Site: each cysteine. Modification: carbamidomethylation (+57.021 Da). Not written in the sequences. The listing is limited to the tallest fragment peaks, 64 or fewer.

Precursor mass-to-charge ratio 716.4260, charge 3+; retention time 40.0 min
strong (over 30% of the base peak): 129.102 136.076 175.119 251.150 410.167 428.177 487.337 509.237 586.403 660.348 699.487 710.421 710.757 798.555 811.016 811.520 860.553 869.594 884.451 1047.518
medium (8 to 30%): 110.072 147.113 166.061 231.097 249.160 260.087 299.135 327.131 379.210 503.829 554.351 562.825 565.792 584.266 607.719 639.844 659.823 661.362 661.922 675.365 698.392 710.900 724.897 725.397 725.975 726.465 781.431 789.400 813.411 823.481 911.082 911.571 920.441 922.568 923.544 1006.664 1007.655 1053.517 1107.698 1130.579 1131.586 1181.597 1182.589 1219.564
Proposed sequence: [-17.0265]-QGSATVGLKSKTHAVLVALKR
Confidence in the match: firm, 99%
Competing matches: n/a
PTMs: cyclisation to pyroglutamate on the N-terminus; Molecular formula: C95H167N29O27; Theoretical neutral mass: 2146.2586 Da; Matched intensity: 63%; From protein: Proteasome subunit alpha type-1 (PSMA1, P25786); Stretches of unproven order: Q1-A4, S10-K11, A18-K20
Identified fragments: 811.520 y15 2+ 13C; 410.167 b5-H2O; 811.016 y15 2+; 798.555 y7; 699.487 y6; 869.594 y8; 710.757 precursor-NH3 3+; 586.403 y5; 175.119 y1; 860.553 y16 2+; 428.177 b5; 509.237 b6-H2O; 487.337 y4; 710.421 precursor-H2O 3+; 725.975 y13 2+; 503.829 y9 2+; 639.844 b13 2+; 675.365 b14 2+; 661.922 y12 2+; 584.266 b7; 725.397 b15 2+ 13C; 724.897 b15 2+; 781.431 b16 2+; 1107.698 y10; 911.082 y17 2+; 1006.664 y9; 327.131 b4; 299.135 a4; 554.351 y10 2+; 110.072 imm(H)

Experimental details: Species sampled: Homo sapiens. Digestion protease: trypsin. Method used for fragmentation: HCD.